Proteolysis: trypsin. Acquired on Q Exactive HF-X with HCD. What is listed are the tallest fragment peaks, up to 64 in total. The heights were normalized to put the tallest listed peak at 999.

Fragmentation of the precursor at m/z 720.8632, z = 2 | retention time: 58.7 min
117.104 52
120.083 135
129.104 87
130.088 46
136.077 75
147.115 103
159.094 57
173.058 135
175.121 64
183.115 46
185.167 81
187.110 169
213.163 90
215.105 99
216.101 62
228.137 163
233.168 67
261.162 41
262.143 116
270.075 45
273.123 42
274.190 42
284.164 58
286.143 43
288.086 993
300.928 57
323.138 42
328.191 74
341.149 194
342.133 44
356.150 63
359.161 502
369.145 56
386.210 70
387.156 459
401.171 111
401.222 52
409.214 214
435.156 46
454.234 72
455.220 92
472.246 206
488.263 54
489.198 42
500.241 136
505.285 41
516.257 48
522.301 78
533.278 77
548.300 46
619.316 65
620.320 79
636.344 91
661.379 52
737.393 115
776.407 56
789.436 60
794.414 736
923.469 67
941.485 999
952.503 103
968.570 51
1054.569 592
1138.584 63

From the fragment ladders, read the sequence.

At charge 2+, a precursor m/z of 720.8632 gives a neutral mass of 1439.712 Da.

y series, read from the C-terminus, starting from water plus a proton (19.018):
y1 147.115: +128.097 = K
y2 262.143: +115.028 = D
y3 409.214: +147.071 = F
y4 522.301: +113.087 = L/I
y5 636.344: +114.043 = N
y6 737.393: +101.049 = T
y7 794.414: +57.021 = G
y8 941.485: +147.071 = F
y9 1054.569: +113.084 = L/I
Whole peptide (MH+) minus the last y ion: 386.15 = a gap, not read here

b series read N-terminus first; origin at a proton (1.007):
b2 173.058: +172.051 = a gap that could be D + G
b3 288.086: +115.028 = D
b4 387.156: +99.070 = V
b5 500.241: +113.085 = L/I

The steps fix <gap 172.051>DVLFGTNLFDK, where a mass stands for residues that they leave open. I and L are not distinguished.

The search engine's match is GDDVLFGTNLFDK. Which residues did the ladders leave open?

GD weighs 172.048, for the gap of 172.051.
The peptide's calculated mass is 1439.693 Da.

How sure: confident, 99%
Explained peaks: 147.115 (y1); 262.143 (y2); 409.214 (y3); 522.301 (y4); 636.344 (y5); 737.393 (y6); 794.414 (y7); 941.485 (y8); 1054.569 (y9); 173.058 (b2); 288.086 (b3); 387.156 (b4); 500.241 (b5); 129.104 (y1-H2O); 130.088 (y1-NH3); 619.316 (y5-NH3); 776.407 (y7-H2O); 923.469 (y8-H2O); 270.075 (b3-H2O); 369.145 (b4-H2O); 359.161 (a4); 472.246 (a5); 185.167 (internal-VL-CO); 187.110 (internal-DV-CO); 213.163 (internal-VL); 215.105 (internal-DV); 216.101 (internal-TN); 228.137 (internal-NL); 233.168 (internal-LF-CO); 261.162 (internal-LF); 273.123 (internal-GTN); 328.191 (internal-DVL); 386.210 (internal-GTNL); 120.083 (immonium F)